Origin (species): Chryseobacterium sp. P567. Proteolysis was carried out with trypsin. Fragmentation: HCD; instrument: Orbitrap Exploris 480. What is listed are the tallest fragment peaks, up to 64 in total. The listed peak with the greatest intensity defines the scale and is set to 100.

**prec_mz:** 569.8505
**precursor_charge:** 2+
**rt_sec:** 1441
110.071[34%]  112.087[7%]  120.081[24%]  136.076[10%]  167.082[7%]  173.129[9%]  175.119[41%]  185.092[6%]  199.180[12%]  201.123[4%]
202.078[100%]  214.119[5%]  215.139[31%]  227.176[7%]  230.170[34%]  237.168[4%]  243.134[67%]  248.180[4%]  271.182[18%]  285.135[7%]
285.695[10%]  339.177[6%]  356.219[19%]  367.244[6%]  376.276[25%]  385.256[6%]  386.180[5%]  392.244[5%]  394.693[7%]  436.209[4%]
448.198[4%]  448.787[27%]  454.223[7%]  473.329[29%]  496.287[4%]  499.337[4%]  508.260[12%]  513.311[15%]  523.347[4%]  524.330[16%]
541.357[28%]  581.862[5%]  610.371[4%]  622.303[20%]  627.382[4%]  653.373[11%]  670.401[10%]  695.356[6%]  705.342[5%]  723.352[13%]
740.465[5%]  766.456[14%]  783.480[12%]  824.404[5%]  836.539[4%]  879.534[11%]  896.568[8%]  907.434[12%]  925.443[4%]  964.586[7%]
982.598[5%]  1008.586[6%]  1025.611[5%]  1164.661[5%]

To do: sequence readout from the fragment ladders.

The precursor has m/z 569.8505 and charge 2+, which gives a neutral mass of 1137.686 Da.

With water plus a proton (19.018) as the starting point, the y ladder from the C-terminus reads:
y1 175.119: +156.101 = R
y? 541.357: +366.238 = a stretch that the mass alone does not identify
y? 670.401: +129.044 = E
y? 783.480: +113.079 = L/I
y? 896.568: +113.088 = L/I
y? 1025.611: +129.043 = E
Mass difference, last y ion to MH+: 113.08 = L/I

Reading from the N-terminal end, the b series starts at a proton (1.007):
b2 243.134: +242.127 = a gap (could be E + L/I, in either order)
b3 356.219: +113.085 = L/I
b? 964.586: +608.367 = a stretch that the mass alone does not identify
From the last b ion to the whole peptide (MH+, less water): 156.10 = R

What the steps support is LELLE(366.238 Da)R; they leave the rest open. L is written for L/I.

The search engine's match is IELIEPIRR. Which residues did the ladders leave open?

366.238: PIR, 366.238 by calculation
Peptide mass: 1137.687 Da (calculated).

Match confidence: 99%
Fragment ions:
  175.119 y1
  541.357 y4
  271.182 y4^2
  670.401 y5
  783.480 y6
  392.244 y6^2
  896.568 y7
  448.787 y7^2
  1025.611 y8
  513.311 y8^2
  243.134 b2
  356.219 b3
  964.586 b8
  523.347 y4-H2O
  524.330 y4-NH3
  653.373 y5-NH3
  766.456 y6-NH3
  879.534 y7-NH3
  1008.586 y8-NH3
  215.139 a2
  199.180 int(LI-CO)
  227.176 int(LI)
  367.244 int(PIR)
  496.287 int(EPIR)
  112.087 imm R-NH3